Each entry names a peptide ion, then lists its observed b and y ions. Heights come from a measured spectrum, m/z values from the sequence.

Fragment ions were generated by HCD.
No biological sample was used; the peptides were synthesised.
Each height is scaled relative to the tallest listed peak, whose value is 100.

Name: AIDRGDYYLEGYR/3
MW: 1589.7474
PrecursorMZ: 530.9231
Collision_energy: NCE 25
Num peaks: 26
175.1190 5 y1
185.1284 2 b2
262.6268 1 y4++
300.1554 1 b3
314.6561 1 b6++
319.1689 13 y5++
338.1823 3 y2
395.2037 51 y3
400.7005 4 y6++
477.7194 8 b8++
482.2322 1 y7++
513.2780 1 b5
524.2463 100 y4
534.2615 3 b9++
598.7828 1 b10++
627.2935 1 b11++
628.3049 11 b6
637.3304 57 y5
646.3069 1 y10++
703.8204 22 y11++
760.3624 3 y12++
791.3682 45 b7
800.3937 6 y6
954.4316 55 b8
963.4570 1 y7
1067.5156 7 b9

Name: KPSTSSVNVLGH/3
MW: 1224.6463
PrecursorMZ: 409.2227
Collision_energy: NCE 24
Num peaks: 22
156.0768 32 y1
213.0982 38 y2
213.1290 3 y4++
226.1550 2 b2
270.1505 9 y5++
294.6530 1 b6++
313.1870 2 b3
319.6847 4 y6++
326.1823 62 y3
401.2087 7 b8++
414.2347 3 b4
425.2507 32 y4
450.7429 2 b9++
501.2667 8 b5
539.2936 82 y5
549.2829 1 y11++
588.2988 100 b6
638.3621 3 y6
687.3672 32 b7
725.3940 1 y7
801.4101 24 b8
900.4785 2 b9

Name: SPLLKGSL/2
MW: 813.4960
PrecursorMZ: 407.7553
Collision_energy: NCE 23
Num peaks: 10
132.1019 48 y1
185.0921 24 b2
219.1339 4 y2
298.1761 12 b3
315.7129 6 y6++
364.2393 100 y7++
404.2504 12 y4
517.3344 30 y5
630.4185 44 y6
727.4713 7 y7

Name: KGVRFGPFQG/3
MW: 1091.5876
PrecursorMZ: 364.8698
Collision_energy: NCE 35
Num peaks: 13
204.0979 2 y2
221.1503 1 b4++
285.1921 1 b3
294.6844 2 b5++
323.1952 100 b6++
371.7216 94 b7++
441.2932 6 b4
445.2558 28 b8++
509.2851 1 b9++
588.3616 4 b5
645.3831 24 b6
742.4359 2 b7
889.5043 2 b8

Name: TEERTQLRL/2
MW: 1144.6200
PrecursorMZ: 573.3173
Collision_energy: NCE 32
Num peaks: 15
132.1019 6 y1
231.0975 15 b2
288.2030 5 y2
373.1774 4 b6++
393.7509 18 y6++
401.2871 5 y3
458.2722 100 y7++
507.7700 25 b8++
516.2413 6 b4
522.7935 2 y8++
529.3456 4 y4
617.2889 2 b5
630.3933 16 y5
745.3475 10 b6
858.4316 9 b7

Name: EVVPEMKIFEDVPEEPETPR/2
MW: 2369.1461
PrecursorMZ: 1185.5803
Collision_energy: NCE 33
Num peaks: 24
175.1190 3 y1
229.1183 36 b2
272.1717 9 y2
328.1867 9 b3
373.2194 11 y3
554.2820 3 b5
599.3148 77 y5
728.3574 19 y6
843.4227 6 y14++
857.4000 3 y7
908.9429 7 y15++
926.5016 17 b8
954.4527 100 y8
1021.9906 62 y17++
1053.5211 59 y9
1071.5248 14 y18++
1168.5481 23 y10
1202.6125 3 b10
1297.5907 21 y11
1317.6395 2 b11
1416.7079 4 b12
1444.6591 65 y12
1557.7432 20 y13
1685.8381 7 y14